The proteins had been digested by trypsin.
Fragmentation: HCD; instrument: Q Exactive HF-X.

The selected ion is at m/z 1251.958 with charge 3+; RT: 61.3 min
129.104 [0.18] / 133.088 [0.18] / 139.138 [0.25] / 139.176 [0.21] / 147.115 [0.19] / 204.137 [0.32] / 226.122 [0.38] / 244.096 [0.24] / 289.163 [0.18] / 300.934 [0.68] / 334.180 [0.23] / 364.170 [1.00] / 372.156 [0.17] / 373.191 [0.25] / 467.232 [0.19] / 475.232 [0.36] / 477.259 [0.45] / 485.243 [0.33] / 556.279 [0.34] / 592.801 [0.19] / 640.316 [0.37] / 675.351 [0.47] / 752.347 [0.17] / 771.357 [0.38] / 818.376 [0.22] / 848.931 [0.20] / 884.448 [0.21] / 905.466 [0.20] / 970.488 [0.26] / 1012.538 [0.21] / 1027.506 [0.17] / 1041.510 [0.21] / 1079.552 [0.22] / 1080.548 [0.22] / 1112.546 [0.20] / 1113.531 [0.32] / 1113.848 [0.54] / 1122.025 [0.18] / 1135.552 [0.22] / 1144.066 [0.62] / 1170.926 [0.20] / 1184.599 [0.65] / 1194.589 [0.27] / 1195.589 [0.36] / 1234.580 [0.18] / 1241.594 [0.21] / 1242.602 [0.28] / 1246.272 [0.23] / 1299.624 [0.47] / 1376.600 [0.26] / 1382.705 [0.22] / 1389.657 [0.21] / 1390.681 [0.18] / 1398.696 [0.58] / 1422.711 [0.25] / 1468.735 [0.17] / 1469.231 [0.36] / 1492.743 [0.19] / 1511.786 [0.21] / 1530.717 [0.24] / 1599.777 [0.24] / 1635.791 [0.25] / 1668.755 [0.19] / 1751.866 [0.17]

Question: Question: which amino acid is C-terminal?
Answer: Lysine, written K.

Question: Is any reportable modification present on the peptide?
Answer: Modified: yes (carbamidomethylation on C34).

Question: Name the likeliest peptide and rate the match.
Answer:
- GADAGLAFDGDGDRVIAVDELGQIVDGDKIMYIC[Carbamidomethyl]GK - confident

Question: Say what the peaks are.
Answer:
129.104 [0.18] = y1-H2O+ / 133.088 [0.18] = n/a / 139.138 [0.25] = n/a / 139.176 [0.21] = n/a / 147.115 [0.19] = y1+ / 204.137 [0.32] = y2+ / 226.122 [0.38] = n/a / 244.096 [0.24] = b3+ / 289.163 [0.18] = n/a / 300.934 [0.68] = n/a / 334.180 [0.23] = n/a / 364.170 [1.00] = y3+ / 372.156 [0.17] = b5+ / 373.191 [0.25] = n/a / 467.232 [0.19] = b6-H2O+ / 475.232 [0.36] = n/a / 477.259 [0.45] = y4+ / 485.243 [0.33] = b6+ / 556.279 [0.34] = b7+ / 592.801 [0.19] = y10++ / 640.316 [0.37] = y5+ / 675.351 [0.47] = n/a / 752.347 [0.17] = n/a / 771.357 [0.38] = y6+ / 818.376 [0.22] = b9+ / 848.931 [0.20] = y15++ / 884.448 [0.21] = y7+ / 905.466 [0.20] = y16++ / 970.488 [0.26] = n/a / 1012.538 [0.21] = y8+ / 1027.506 [0.17] = y18++ / 1041.510 [0.21] = n/a / 1079.552 [0.22] = n/a / 1080.548 [0.22] = n/a / 1112.546 [0.20] = y20++ / 1113.531 [0.32] = b23-NH3++ / 1113.848 [0.54] = n/a / 1122.025 [0.18] = b23++ / 1135.552 [0.22] = n/a / 1144.066 [0.62] = n/a / 1170.926 [0.20] = y33+++ / 1184.599 [0.65] = y10+ / 1194.589 [0.27] = n/a / 1195.589 [0.36] = n/a / 1234.580 [0.18] = n/a / 1241.594 [0.21] = n/a / 1242.602 [0.28] = n/a / 1246.272 [0.23] = precursor-NH3+++ / 1299.624 [0.47] = y11+ / 1376.600 [0.26] = n/a / 1382.705 [0.22] = y25++ / 1389.657 [0.21] = n/a / 1390.681 [0.18] = n/a / 1398.696 [0.58] = y12+ / 1422.711 [0.25] = n/a / 1468.735 [0.17] = y27++ / 1469.231 [0.36] = y27++ iso1 / 1492.743 [0.19] = n/a / 1511.786 [0.21] = y13+ / 1530.717 [0.24] = b16+ / 1599.777 [0.24] = y29++ / 1635.791 [0.25] = n/a / 1668.755 [0.19] = n/a / 1751.866 [0.17] = n/a